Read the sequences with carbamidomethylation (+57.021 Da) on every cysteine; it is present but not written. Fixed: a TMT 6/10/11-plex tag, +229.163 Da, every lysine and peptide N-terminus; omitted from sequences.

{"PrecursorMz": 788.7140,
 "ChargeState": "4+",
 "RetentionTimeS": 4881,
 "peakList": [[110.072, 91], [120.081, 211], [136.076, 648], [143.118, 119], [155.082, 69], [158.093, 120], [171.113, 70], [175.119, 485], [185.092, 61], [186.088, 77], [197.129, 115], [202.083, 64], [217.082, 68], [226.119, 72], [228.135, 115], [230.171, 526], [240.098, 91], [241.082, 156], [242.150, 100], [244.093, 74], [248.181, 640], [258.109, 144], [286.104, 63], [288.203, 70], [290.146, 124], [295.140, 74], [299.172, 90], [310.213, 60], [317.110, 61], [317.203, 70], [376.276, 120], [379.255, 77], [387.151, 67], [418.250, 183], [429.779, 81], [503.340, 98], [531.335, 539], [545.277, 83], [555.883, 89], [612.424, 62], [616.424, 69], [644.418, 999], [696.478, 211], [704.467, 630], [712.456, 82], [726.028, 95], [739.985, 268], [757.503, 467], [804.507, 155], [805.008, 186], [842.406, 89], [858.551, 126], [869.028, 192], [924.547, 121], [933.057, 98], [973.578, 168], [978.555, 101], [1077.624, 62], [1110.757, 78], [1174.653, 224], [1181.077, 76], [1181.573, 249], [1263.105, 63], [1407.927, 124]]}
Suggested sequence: STLLLTDSGGLQEEAPSLGKPVLVLR
Confidence: very strong
PTMs: only the fixed ones | Chemical formula: C135[13C]8H245N33[15N]2O43 | Matched intensity: 69% | Cleavages seen: 18 of 25 | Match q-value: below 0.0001 | From protein: UDP-N-acetylglucosamine 2-epimerase (non-hydrolyzing) (Synpcc7942_0552, Q31QT5) | Species: Synechococcus elongatus
Identified fragments: int(GL-28) 143.118, y1-17 158.093, int(GL) 171.113, y1 175.119, int(PS) 185.092, int(PV) 197.129, int(SGG) 202.083, int(TD) 217.082, int(GGL) 228.135, intact tag 230.171, int(QE-18) 240.098, int(LQ) 242.150, int(QE) 258.109, y2 288.203, int(GLQ) 299.172, int(PVL) 310.213, int(DSGG) 317.110, b1 317.203, int(QEE) 387.151, b2 418.250, a3 503.340, b3 531.335, y8^2 555.883, y9^2 612.424, a4 616.424, b4 644.418, y6 696.478, y11^2 704.467, int(PSLGK) 712.456, y12^2 739.985, b5 757.503, y13^2 804.507, y13^2 M+1 805.008, b6 858.551, y14^2 869.028, y15-17^2 924.547, y15^2 933.057, b7 973.578, y8 1110.757, b10 1174.653, y11 1407.927

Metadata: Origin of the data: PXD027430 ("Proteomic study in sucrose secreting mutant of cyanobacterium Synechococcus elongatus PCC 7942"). Biological source: Synechococcus elongatus PCC 7942 = FACHB-805. Sample conditions: strain: PCC 7942. Proteins were digested with trypsin. Run on Q Exactive HF.